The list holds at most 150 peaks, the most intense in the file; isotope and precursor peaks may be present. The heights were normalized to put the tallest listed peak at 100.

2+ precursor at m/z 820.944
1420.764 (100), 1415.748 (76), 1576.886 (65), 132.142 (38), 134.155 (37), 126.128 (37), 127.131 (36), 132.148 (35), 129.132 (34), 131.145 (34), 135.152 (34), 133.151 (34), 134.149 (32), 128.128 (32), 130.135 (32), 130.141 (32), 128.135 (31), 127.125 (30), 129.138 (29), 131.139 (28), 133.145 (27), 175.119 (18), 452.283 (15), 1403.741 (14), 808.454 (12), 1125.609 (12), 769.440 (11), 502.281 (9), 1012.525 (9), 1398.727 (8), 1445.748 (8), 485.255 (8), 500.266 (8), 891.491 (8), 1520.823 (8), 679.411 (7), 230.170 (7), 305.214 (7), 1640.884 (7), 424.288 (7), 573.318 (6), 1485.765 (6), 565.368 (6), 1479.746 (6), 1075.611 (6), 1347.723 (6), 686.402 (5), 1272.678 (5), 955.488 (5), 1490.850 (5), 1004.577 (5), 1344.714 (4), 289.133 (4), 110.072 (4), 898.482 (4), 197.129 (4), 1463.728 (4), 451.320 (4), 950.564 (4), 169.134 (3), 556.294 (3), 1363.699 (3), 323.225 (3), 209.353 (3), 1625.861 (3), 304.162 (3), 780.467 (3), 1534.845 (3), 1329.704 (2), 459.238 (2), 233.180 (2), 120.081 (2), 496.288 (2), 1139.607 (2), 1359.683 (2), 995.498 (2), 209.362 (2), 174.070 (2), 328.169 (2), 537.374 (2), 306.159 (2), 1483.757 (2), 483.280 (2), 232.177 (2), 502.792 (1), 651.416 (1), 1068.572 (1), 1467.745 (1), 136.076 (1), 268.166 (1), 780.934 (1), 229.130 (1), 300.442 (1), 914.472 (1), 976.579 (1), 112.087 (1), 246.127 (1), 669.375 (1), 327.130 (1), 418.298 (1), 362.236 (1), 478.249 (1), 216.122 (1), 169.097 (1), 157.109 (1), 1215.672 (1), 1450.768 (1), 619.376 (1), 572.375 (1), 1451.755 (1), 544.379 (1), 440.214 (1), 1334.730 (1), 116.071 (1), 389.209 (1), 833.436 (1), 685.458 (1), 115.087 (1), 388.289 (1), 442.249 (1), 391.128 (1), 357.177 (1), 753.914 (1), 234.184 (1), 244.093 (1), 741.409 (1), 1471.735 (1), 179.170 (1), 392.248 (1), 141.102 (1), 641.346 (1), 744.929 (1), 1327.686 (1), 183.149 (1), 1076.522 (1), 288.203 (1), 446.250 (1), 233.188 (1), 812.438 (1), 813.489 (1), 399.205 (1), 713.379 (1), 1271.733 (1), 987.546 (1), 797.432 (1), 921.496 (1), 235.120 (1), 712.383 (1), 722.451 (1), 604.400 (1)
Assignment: (+304.21)-FLNEM(+15.99)IAPVMR, high
Mods: a TMTpro tag on the N-terminus and oxidation on M5; Elemental formula: C67[13C]7H122N16[15N]2O19S2; Share of listed intensity explained: 64%; Protein's organism: Homo sapiens; Precursor neutral mass: 1639.873 Da; Order not fixed by the main ion series: P8-V9
Matched peaks:
  112.087 imm. R-NH3
  120.081 imm. F
  126.128 reporter ion
  127.125 reporter ion
  127.131 reporter ion
  128.128 reporter ion
  128.135 reporter ion
  129.132 reporter ion
  129.138 reporter ion
  130.135 reporter ion
  130.141 reporter ion
  131.139 reporter ion
  131.145 reporter ion
  132.142 reporter ion
  132.148 reporter ion
  133.145 reporter ion
  133.151 reporter ion
  134.149 reporter ion
  134.155 reporter ion
  135.152 reporter ion
  157.109 y1-H2O+
  175.119 y1+
  289.133 y2-NH3+
  305.214 cleaved tag
  306.159 y2+
  424.288 a1+
  452.283 b1+
  485.255 y4-NH3+
  502.281 y4+
  537.374 a2+
  556.294 y5-NH3+
  565.368 b2+
  573.318 y5+
  651.416 a3+
  669.375 y6-NH3+
  679.411 b3+
  686.402 y6+
  769.440 y7-CH4SO+
  808.454 b4+
  812.438 p-NH3++
  833.436 y7+
  891.491 b5-CH4SO+
  898.482 y8-CH4SO+
  955.488 b5+
  1004.577 b6-CH4SO+
  1012.525 y9-CH4SO+
  1068.572 b6+
  1075.611 b7-CH4SO+
  1076.522 y9+
  1125.609 y10-CH4SO+
  1139.607 b7+
  1271.733 b9-CH4SO+
  1640.884 p+

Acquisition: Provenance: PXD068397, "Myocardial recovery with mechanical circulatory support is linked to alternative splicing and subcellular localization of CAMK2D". Source species: Homo sapiens. The protease here was trypsin. Instrument | Q Exactive HF-X. Fragments with a clear isotope pattern were recalculated as singly charged ions.